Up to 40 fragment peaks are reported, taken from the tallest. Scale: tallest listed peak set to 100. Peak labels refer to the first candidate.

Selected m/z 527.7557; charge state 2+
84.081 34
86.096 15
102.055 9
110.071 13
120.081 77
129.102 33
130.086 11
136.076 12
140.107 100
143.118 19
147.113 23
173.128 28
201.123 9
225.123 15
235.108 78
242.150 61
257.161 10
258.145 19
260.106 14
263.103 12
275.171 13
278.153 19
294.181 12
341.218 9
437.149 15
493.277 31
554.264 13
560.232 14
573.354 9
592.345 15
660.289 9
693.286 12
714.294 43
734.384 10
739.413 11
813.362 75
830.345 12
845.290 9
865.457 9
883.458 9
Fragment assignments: immonium F 120.081; y6 813.362; b2 242.150; y5 714.294; immonium K-NH3 84.081; y1-H2O 129.102; y1 147.113; y2 278.153; internal C(cam)FE 437.149; b2-NH3 225.123; y4 554.264; y1-NH3 130.086; immonium E 102.055; b3 341.218
Leading candidate: GK(prop)VC(cam)FEMK (good, 90%)
PTMs: propionylation on K2 and carbamidomethylation on C4
Calculated monoisotopic mass: 1053.4987 Da
Precursor error: -1.8 ppm
Intensity explained: 47%
Bond coverage: 5 of 7
Precursor neutral mass: 1053.497 Da

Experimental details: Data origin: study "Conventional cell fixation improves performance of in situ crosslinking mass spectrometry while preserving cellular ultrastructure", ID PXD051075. The study covers Escherichia coli and Homo sapiens. Recorded for this sample: strain: A549; material: cells; treatment: 4% formaldehyde fixation; dose: 1 mM labeling reagent; time: 30 min labeling; medium: Ham's F-12K with 10% FBS. Peptides were generated by digestion with trypsin. MS2 spectra: HCD, acquired on Orbitrap Eclipse.